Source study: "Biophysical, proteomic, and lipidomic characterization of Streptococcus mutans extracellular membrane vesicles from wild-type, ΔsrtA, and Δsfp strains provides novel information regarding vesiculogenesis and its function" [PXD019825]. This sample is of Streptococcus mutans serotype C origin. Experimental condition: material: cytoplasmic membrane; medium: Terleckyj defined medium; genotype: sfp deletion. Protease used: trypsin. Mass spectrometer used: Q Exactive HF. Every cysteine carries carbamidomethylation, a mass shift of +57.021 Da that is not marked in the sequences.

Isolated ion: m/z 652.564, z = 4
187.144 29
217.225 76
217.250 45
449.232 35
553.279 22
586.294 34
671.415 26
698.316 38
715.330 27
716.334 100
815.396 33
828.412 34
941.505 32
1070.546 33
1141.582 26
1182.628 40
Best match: TLNHSYVNSSDFTAELLEHTNSK (90%)
PTMs: none | Molecular formula: C112H171N31O41 | Theoretical neutral mass: 2606.2249 Da | Order not shown by the fragments: T1-S5, N8-T13, T20-K23
Interpreted peaks:
- 187.144: a2
- 449.232: y4
- 553.279: b5
- 586.294: y5
- 698.316: b6-H2O
- 715.330: y6
- 716.334: b6
- 815.396: b7
- 828.412: y7
- 941.505: y8
- 1070.546: y9
- 1141.582: y10